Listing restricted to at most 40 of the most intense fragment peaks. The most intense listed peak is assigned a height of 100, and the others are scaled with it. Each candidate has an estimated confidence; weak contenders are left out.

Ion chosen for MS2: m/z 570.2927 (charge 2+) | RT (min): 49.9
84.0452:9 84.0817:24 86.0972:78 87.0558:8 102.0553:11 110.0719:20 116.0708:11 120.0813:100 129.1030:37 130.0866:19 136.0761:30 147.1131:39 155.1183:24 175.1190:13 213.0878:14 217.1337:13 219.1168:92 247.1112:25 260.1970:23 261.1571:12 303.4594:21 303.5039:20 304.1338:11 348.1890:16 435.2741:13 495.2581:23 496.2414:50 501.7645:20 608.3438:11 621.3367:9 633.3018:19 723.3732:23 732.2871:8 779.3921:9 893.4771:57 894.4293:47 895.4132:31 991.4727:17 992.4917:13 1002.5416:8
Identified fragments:
| m/z | ion |
|---|---|
| 147.1131 | y1 +K |
| 261.1571 | y2 +N |
| 348.1890 | y3 +S |
| 495.2581 | y4 +F |
| 608.3438 | y5 +I |
| 723.3732 | y6 +D |
| 893.4771 | y8 +GI |
| 247.1112 | b2 +M[+15.9949]V |
| 304.1338 | b3 +G |
| 129.1030 | y1-H2O |
| 130.0866 | y1-NH3 |
| 219.1168 | a2 |
| 84.0817 | imm. K-NH3 |
| 86.0972 | imm. L/I |
| 87.0558 | imm. N |
| 120.0813 | imm. F |
Peptide call: M[+15.9949]VGIDIFSNK (confidence 99%)
PTMs: oxidation on M1
Monoisotopic mass: 1138.5692 Da
Intensity explained: 56%
Backbone bonds with an ion: 8 of 9
From protein: Eukaryotic translation initiation factor 5A (eEF5, Q9GU68)
Residues: 59-68
Species: Drosophila melanogaster
Stretches of unproven order: M1-V2

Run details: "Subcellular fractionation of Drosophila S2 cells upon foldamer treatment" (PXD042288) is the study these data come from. Organism: Drosophila melanogaster. Conditions of this sample: material: cultured cells; medium: Schneider's Drosophila medium; time: 48 h. The enzyme used for digestion was trypsin. These are HCD spectra acquired on Q Exactive HF.